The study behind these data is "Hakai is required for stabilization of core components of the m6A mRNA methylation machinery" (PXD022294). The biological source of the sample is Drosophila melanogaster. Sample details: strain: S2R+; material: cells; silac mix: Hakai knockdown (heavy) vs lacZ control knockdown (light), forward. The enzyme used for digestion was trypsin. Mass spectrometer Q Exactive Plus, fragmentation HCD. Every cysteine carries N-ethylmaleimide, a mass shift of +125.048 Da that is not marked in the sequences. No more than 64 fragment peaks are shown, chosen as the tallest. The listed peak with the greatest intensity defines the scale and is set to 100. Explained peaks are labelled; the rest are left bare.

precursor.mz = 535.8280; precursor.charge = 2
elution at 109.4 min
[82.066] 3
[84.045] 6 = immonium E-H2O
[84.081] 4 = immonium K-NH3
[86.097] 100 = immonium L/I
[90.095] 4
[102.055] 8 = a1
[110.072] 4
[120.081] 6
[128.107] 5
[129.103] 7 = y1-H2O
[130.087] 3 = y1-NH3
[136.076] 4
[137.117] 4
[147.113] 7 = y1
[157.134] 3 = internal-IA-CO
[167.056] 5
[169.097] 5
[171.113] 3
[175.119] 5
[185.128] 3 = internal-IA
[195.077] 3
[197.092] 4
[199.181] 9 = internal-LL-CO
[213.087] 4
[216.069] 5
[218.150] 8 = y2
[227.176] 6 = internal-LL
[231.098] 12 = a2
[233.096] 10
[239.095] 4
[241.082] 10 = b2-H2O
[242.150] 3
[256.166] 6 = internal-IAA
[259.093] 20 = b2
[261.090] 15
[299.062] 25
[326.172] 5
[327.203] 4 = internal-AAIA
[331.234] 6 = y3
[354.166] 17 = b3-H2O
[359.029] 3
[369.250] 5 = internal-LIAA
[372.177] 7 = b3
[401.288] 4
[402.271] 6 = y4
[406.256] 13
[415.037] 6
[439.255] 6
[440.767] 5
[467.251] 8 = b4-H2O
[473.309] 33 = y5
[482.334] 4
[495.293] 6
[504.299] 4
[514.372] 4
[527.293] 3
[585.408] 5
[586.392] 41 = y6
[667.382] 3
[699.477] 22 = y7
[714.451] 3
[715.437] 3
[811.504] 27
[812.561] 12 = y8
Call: EQ(deam)LLIAAIAK
Probability: 0.98
PTMs: deamidation on Q2
Mass error: +2.9 ppm
Matched intensity: 62%
Bond coverage: 8 of 9
Source protein: T-complex protein 1 subunit eta (CCT7, Q9VHL2)
Protein's organism: Drosophila melanogaster
Stretches of unproven order: E1-Q2